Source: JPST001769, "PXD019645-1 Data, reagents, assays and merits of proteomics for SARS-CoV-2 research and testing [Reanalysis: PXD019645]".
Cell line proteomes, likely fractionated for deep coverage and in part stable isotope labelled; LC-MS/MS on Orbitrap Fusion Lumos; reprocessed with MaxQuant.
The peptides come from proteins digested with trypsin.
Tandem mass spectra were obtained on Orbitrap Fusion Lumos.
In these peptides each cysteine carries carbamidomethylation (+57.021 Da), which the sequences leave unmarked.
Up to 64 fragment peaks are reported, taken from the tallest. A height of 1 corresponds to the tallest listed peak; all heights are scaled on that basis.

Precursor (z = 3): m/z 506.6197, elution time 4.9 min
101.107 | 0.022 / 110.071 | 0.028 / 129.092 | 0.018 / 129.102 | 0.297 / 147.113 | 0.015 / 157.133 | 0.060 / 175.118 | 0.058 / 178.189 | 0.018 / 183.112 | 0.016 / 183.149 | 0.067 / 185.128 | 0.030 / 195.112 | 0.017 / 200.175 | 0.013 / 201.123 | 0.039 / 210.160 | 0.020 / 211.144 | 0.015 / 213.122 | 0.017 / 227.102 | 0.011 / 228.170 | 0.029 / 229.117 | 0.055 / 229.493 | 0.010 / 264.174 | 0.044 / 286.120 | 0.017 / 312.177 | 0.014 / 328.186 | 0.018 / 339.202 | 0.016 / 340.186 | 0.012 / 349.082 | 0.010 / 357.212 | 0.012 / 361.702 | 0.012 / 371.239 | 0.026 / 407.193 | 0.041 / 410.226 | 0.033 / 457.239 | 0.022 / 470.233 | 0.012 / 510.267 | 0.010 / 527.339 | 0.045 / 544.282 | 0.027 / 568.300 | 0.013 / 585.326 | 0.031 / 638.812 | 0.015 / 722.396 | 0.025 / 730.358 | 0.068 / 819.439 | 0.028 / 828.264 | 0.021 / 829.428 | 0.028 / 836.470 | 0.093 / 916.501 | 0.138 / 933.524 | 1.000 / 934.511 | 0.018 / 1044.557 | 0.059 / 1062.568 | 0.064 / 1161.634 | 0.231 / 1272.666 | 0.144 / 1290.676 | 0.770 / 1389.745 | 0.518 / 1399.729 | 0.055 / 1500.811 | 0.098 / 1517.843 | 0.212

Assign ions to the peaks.
175.12 -> y1+ +R, 371.24 -> y3+ +PV, 527.34 -> y4+ +R, 264.17 -> y4++, 836.47 -> y7+ +PPD, 933.52 -> y8+ +P, 1062.57 -> y9+ +E, 1161.63 -> y10+ +V, 1290.68 -> y11+ +E, 1389.75 -> y12+ +V, 228.17 -> b2+ +KV, 357.21 -> b3+ +E, 585.33 -> b5+ +VE, 722.40 -> y6-NH3+, 361.70 -> y6-NH3++, 819.44 -> y7-NH3+, 410.23 -> y7-NH3++, 916.50 -> y8-NH3+, 1044.56 -> y9-H2O+, 1272.67 -> y11-H2O+, 210.16 -> b2-H2O+, 211.14 -> b2-NH3+, 339.20 -> b3-H2O+, 340.19 -> b3-NH3+, 568.30 -> b5-NH3+, 101.11 -> a1+, 200.18 -> a2+, 1517.84 -> precursor+, 195.11 -> int. PP, 201.12 -> int. VE-CO, 227.10 -> int. EP, 229.12 -> int. VE, 328.19 -> int. VEV, 407.19 -> int. PPPD

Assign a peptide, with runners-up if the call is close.
#1 KVEVEPPPDRPVR (0.99)

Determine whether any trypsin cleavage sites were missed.
Missed cleavages: 1; C-terminal to K1.

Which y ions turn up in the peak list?
y1, y3, y4, y7, y8, y9, y10, y11 and y12.

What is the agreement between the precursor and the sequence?
m/z (calc) = 506.6193; error = +0.7 ppm.